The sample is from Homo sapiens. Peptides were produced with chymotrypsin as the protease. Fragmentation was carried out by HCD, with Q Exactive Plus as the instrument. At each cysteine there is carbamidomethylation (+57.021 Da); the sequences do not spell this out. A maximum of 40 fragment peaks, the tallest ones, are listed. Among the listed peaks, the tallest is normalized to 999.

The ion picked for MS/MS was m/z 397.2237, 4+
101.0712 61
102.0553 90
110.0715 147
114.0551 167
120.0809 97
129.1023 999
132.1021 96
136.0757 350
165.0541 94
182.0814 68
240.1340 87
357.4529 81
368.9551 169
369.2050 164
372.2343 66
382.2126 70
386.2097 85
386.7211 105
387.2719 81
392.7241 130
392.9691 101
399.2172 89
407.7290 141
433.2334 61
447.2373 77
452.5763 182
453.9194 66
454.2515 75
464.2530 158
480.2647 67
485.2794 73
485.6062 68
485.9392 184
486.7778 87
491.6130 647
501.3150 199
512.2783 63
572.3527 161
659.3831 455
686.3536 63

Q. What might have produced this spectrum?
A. [Acetyl]-ASRKENAKSANRVL (prob. 95%)

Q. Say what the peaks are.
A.
- imm E, 102.0553
- b1, 114.0551
- y1, 132.1021
- internal SRK, 372.2343
- y3, 387.2719
- precursor-H2O 4+, 392.7241
- precursor-NH3 4+, 392.9691
- b12 3+, 452.5763
- b8 2+, 464.2530
- b4, 485.2794
- y9 2+, 486.7778
- y13 3+, 491.6130
- y4, 501.3150
- y5, 572.3527
- y6, 659.3831

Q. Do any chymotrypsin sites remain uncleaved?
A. There are none.

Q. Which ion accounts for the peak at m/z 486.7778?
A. m/z 486.7778 is y9 2+: the last 9 residues (NAKSANRVL), charge 2+.